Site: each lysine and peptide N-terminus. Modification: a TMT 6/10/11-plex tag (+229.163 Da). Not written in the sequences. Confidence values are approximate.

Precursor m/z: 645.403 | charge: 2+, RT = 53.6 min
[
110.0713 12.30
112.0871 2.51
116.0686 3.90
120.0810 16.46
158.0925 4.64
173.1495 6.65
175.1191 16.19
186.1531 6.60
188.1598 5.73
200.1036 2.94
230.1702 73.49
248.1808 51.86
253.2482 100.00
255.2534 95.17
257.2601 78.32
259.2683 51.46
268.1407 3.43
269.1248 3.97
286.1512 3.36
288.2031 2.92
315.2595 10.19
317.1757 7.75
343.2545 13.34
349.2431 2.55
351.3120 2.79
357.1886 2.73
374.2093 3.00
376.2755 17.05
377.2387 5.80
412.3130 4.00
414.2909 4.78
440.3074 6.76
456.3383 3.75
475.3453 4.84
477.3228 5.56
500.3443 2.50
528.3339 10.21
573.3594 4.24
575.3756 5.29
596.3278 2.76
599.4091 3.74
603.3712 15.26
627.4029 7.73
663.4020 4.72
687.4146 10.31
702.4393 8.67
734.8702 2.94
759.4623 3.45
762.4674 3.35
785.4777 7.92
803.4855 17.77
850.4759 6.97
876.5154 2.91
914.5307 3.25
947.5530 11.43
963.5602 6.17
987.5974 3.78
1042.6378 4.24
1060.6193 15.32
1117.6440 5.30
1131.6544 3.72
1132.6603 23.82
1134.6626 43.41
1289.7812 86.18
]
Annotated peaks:
* 376.2755 = y1
* 477.3228 = y2
* 663.4020 = y3
* 762.4674 = y4
* 876.5154 = y5
* 947.5530 = y6
* 343.2545 = b1
* 414.2909 = b2
* 528.3339 = b3
* 627.4029 = b4
* 914.5307 = b6
* 315.2595 = a1
* 500.3443 = a3
* 599.4091 = a4
* 230.1702 = intact tag
Top hit: IANVWTK - 90%
Share of listed intensity explained: 18%
Cleavages seen: 6 of 6
Protein: Sorting nexin 2B (KIW84_021753, A0A9D5B8Z7)
Position in protein: 558-564
Observed mass: 1288.791 Da
Stretches of unproven order: none

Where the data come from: This sample is of Lathyrus oleraceus subsp. oleraceus origin. Enzyme: trypsin. The mass spectrometer used for acquisition was Q Exactive.